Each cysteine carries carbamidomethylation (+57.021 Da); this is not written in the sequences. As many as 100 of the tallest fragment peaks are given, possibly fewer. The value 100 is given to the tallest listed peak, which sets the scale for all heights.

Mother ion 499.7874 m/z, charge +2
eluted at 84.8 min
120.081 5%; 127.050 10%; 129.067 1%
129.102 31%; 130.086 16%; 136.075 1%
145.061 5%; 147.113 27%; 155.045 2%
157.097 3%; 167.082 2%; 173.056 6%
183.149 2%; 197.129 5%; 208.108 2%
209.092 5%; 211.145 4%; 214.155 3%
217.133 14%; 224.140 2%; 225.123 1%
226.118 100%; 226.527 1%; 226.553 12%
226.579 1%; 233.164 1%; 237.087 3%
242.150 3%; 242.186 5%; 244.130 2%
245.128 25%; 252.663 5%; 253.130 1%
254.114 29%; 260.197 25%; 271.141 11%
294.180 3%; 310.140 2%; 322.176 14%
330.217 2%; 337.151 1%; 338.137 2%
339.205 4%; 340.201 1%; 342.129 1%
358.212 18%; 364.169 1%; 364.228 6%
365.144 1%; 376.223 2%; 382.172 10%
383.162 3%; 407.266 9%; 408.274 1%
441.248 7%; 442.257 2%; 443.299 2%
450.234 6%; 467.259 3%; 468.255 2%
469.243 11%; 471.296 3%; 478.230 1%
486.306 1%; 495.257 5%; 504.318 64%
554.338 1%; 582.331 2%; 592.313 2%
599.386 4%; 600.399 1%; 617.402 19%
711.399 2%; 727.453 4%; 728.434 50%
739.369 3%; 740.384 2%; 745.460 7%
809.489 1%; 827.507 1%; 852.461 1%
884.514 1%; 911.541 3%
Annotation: no assignments
Sequence: no confident match

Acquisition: The sample is from Fervidobacterium pennivorans DSM 9078. Conditions of this sample: strain: DSM 9078; genome: CP003260. Proteins were cut into peptides with trypsin. Source instrument: Orbitrap Exploris 480.